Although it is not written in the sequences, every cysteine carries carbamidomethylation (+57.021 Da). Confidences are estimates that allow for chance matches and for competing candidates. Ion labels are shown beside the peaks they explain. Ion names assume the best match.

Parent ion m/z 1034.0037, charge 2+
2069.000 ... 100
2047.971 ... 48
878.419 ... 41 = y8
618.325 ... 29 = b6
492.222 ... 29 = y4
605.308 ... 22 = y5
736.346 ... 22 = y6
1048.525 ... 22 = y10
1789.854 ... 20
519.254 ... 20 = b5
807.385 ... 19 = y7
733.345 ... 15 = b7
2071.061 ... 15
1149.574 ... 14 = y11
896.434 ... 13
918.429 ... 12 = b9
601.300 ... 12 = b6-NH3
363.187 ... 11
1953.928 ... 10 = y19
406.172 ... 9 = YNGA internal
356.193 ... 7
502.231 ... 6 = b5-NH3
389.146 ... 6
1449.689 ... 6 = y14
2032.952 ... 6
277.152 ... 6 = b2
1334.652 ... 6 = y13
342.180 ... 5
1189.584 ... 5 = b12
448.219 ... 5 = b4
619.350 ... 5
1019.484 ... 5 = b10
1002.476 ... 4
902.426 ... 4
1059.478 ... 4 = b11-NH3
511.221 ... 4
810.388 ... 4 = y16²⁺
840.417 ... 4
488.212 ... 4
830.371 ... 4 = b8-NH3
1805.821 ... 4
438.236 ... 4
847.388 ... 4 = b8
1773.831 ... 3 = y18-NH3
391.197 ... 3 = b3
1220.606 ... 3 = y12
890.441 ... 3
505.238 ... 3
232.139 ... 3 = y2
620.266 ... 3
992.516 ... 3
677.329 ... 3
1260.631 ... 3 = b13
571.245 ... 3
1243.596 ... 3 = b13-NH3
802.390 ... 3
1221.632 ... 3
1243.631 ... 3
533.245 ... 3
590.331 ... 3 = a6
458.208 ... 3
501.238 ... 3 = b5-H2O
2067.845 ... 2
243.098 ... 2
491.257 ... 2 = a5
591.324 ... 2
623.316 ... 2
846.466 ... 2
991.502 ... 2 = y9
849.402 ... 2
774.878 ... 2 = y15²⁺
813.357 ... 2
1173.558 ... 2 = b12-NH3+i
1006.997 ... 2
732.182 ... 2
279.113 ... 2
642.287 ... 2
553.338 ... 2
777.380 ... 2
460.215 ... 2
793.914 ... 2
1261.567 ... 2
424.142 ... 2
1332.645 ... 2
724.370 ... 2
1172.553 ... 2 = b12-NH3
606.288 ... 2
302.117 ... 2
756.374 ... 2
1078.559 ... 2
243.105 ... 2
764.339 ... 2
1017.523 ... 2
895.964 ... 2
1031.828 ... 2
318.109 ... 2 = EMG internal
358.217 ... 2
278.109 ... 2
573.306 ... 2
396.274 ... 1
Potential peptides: {"IYNGAVDNATGIAAMLEMGR": "99%"}
Mods: none | Elemental formula: C87H143N25O29S2 | Mass error: +0.2 ppm | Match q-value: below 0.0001 | Protein match: M28-family zinc peptidase (CCNA_03205, A0A0H3CE84) | Location: 335-354 | Species: Caulobacter vibrioides | Observed mass: 2065.993 Da

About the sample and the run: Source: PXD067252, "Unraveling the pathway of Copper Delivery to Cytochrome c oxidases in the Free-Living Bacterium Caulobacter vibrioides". Organism of origin: Caulobacter vibrioides NA1000. The study examines how Caulobacter vibrioides delivers copper to its aa3-type and cbb3-type cytochrome c oxidases, including the roles of the FixI ATPase, the PccA chaperone, CtaG and the outer membrane receptor TccA. Label-free proteomics compared whole-cell proteomes of wild type and Cu-trafficking or oxidase mutants, and of cells grown aerobically or microaerobically in PYE medium. Sample conditions: strain: NA1000; material: whole cells. Protease for the digest: trypsin. The spectra were recorded on timsTOF Pro.